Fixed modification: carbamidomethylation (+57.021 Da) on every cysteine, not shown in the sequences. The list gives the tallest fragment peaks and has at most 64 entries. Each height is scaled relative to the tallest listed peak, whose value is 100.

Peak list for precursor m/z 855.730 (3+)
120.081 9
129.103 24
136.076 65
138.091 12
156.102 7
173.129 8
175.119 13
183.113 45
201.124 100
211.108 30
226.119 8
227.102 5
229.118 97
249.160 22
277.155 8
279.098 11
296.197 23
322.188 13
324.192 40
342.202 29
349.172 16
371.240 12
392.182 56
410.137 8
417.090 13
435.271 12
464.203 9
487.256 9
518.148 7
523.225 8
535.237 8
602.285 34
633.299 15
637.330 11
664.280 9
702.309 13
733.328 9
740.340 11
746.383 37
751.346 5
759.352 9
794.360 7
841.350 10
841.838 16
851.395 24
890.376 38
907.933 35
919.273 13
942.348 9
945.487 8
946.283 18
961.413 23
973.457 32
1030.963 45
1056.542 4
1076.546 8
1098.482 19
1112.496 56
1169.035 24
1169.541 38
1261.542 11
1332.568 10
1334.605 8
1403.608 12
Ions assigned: Y immonium (136.08) | a2 (201.12) | b2-18 (211.11) | int. PE (227.10) | b2 (229.12) | int. IY-28 (249.16) | int. IY (277.16) | int. YD (279.10) | b3-18 (324.19) | b3 (342.20) | y3 (349.17) | int. IYD (392.18) | int. YDM (410.14) | y4 (464.20) | b4-18 (487.26) | int. IYDM (523.23) | y5 (535.24) | b5-18 (602.29) | y6 (664.28) | y13^2 (702.31) | b6-18 (733.33) | b6 (751.35) | y15^2 (794.36) | y16^2 (851.40) | y8 (890.38) | y17^2 (907.93) | y9 (961.41) | y18^2 (973.46) | y19^2 (1030.96) | y10 (1098.48) | y20^2 (1112.50) | y21^2 (1169.04) | y21^2 isotope (1169.54) | y11 (1261.54) | y12 (1332.57) | y13 (1403.61)
Putative peptide: EVIYDMLNALAAYHAPEEADKSD
Confidence in the match: 99%
Modifications: none
Molecular formula: C112H169N27O40S
Calculated monoisotopic mass: 2564.1741 Da
Bonds covered: 17 of 22
Measured neutral mass: 2564.168 Da
Residues the ladder does not order: E1-V2, A9-L10, P16-E17, K21-D23

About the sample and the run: Source organism: Homo sapiens. Fragmentation method: HCD.